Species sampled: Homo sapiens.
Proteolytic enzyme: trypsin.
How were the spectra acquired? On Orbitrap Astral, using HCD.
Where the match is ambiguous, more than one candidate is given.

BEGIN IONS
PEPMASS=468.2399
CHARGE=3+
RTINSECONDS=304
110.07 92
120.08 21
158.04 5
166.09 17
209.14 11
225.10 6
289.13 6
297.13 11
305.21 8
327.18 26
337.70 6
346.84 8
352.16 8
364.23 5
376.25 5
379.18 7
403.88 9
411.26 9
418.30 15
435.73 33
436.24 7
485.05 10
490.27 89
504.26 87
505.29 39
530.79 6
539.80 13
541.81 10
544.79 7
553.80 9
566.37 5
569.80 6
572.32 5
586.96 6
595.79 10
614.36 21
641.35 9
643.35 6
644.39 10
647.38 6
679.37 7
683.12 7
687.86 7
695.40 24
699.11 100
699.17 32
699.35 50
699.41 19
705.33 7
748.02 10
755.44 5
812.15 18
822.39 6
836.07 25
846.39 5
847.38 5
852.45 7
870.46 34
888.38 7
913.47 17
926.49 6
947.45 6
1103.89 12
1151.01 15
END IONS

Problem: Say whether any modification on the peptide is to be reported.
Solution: Yes, the peptide bears a TMTpro tag on the N-terminus.

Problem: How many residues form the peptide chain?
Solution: The peptide is 9 residues long.

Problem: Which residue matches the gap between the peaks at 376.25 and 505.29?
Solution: The residue matching the gap of 129.04 is glutamate (E), residue mass 129.04.

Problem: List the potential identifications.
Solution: (tmtpro)-AEHLDHVMF (confident, 99%)

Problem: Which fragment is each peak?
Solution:
  110.07 Imm-H
  120.08 Imm-F
  166.09 y1+
  297.13 y2+
  305.21 intact tag
  352.16 internal-DHV
  376.25 b1+
  435.73 b5++
  504.26 b6++
  505.29 b2+
  544.79 b7-H2O++
  553.80 b7++
  614.36 a3+
  755.44 b4+
  852.45 b5-H2O+
  870.46 b5+

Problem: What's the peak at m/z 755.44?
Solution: The ion at m/z 755.44 is b4+, corresponding to the first 4 residues (AEHL), charge 1+.